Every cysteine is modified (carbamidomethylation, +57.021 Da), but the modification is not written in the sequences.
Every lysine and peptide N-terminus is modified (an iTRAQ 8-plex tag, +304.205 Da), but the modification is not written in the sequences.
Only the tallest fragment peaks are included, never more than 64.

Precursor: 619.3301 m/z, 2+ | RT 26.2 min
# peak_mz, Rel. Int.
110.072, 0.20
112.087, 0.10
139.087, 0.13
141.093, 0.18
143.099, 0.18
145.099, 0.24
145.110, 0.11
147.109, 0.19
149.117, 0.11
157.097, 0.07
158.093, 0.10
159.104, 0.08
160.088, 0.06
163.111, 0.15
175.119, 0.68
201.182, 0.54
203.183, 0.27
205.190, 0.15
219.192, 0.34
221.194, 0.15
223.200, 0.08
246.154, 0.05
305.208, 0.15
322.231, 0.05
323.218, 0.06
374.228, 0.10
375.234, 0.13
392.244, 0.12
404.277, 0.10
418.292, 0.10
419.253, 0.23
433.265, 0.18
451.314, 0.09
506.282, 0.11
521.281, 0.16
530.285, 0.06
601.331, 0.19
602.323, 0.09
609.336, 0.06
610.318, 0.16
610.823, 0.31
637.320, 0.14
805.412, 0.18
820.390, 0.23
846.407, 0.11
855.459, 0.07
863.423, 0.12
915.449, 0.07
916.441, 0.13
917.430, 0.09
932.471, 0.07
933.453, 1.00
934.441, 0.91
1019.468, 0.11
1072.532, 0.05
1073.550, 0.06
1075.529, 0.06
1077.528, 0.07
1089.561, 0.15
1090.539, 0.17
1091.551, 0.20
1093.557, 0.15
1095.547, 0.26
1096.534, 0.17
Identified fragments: y1 at 175.12; y3 at 375.23; y5 at 601.33; y7 at 846.41; b1 at 392.24; b2 at 506.28; b3 at 637.32; b5 at 863.42; y1-NH3 at 158.09; a3 at 609.34; precursor-H2O++ at 610.32; precursor-NH3++ at 610.82; immonium R-NH3 at 112.09
Top candidate: SNMPEISR
Assignment confidence: probable, 95%
Could also be: none close
Mods: only the fixed ones
Formula: C44[13C]7H88N15[15N]O17S
Mass error: +1.4 ppm
Cleavages seen: 5 of 7
From protein: Aminopeptidase (C7M84_007121, A0A3R7P3F9)
Protein positions: 170-177
Measured neutral mass: 1236.646 Da
Residues whose order the peaks leave open: P4-E5, I6-S7

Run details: Sampled organism(s): Penaeus vannamei. The sample: material: hepatopancreas; treatment: white spot syndrome virus infection; time: 12 h post infection. Cleavage enzyme: trypsin. Instrument used: Q Exactive HF.